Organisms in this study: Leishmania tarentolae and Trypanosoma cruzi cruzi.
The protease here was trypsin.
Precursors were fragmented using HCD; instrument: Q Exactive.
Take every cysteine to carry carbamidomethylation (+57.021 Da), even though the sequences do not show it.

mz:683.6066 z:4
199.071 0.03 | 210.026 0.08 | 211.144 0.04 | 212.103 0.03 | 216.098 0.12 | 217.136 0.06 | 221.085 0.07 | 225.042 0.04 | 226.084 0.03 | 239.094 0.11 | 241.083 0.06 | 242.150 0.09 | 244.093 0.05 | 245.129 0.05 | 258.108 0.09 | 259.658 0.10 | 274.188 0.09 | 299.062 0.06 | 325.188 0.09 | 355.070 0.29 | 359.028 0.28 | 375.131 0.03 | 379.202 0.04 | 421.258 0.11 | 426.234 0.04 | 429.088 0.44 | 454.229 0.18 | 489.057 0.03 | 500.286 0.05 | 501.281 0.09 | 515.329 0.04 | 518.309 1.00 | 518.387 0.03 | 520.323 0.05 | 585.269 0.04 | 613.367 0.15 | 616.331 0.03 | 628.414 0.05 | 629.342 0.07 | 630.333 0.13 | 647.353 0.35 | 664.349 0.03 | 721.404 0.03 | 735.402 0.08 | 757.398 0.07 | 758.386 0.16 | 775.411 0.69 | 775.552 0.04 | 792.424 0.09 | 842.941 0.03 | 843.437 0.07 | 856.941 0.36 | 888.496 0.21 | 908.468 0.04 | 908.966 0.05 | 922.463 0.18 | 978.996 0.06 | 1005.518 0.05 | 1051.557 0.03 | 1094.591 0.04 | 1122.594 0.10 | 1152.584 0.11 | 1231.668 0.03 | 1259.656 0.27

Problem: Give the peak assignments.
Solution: 274.188 (y2), 421.258 (y3), 518.309 (y4), 259.658 (y4++), 647.353 (y5), 775.411 (y6), 888.496 (y7), 500.286 (b4), 613.367 (b5), 1051.557 (b8), 1122.594 (b9), 1259.656 (b10), 630.333 (b10++), 735.402 (b12++), 792.424 (b13++), 856.941 (b14++), 922.463 (b15++), 978.996 (b16++), 501.281 (y4-NH3), 629.342 (y5-H2O), 757.398 (y6-H2O), 758.386 (y6-NH3), 379.202 (y6-H2O++), 1231.668 (a10), 211.144 (PI internal), 216.098 (NE-CO internal), 217.136 (PF-CO internal), 226.084 (NE-H2O internal), 242.150 (IQ internal), 244.093 (NE internal), 245.129 (PF internal), 258.108 (QE internal), 325.188 (PIN internal), 375.131 (NEM internal), 454.229 (PINE internal), 585.269 (PINEM internal)

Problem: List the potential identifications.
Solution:
#1 RETLLYFQAHPINEMIQEPFVR	99%

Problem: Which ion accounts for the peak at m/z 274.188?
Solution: Peak at m/z 274.188, assigned y2: the last 2 residues (VR), charge 1+.

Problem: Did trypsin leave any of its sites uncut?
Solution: 1, after R1.

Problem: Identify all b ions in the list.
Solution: b4, b5, b8, b9, b10, b12, b13, b14, b15 and b16.